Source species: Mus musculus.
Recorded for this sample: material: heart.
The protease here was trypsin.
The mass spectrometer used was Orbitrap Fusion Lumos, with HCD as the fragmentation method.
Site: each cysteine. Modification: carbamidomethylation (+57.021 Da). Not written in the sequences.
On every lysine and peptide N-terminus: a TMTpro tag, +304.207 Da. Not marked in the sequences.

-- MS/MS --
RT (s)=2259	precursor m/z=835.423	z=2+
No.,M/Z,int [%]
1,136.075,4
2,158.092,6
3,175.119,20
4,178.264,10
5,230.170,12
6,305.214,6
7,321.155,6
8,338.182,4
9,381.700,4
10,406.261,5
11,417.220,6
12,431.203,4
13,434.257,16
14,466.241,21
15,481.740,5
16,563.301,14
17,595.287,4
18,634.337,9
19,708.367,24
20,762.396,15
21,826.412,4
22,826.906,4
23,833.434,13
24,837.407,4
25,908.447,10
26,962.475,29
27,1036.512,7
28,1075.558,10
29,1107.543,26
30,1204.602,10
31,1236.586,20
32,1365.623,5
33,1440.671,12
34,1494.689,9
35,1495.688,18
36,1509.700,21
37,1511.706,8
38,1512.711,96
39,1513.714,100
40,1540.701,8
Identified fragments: 175.119 = y1 +R, 338.182 = y2 +Y, 466.241 = y3 +Q, 595.287 = y4 +E, 708.367 = y5 +I, 837.407 = y6 +E, 908.447 = y7 +A, 1036.512 = y8 +Q, 1107.543 = y9 +A, 1236.586 = y10 +E, 434.257 = b1 +E, 563.301 = b2 +E, 634.337 = b3 +A, 762.396 = b4 +Q, 833.434 = b5 +A, 962.475 = b6 +E, 1075.558 = b7 +I, 1204.602 = b8 +E, 158.092 = y1-NH3, 321.155 = y2-NH3, 406.261 = a1, 826.412 = precursor-H2O++, 826.906 = precursor-NH3++, 136.075 = imm(Y), 305.214 = tag ion
Proposed peptide: EEAQAEIEQYR (0.99)
Modified residues: only the fixed ones; Elemental formula: C65[13C]7H113N17[15N]2O26; Intensity explained: 48%; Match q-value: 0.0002; Source protein: V-type proton ATPase subunit G 1 (Atp6v1g1, Q9CR51); Protein positions: 38-48; Species: Mus musculus; Neutral mass: 1668.831 Da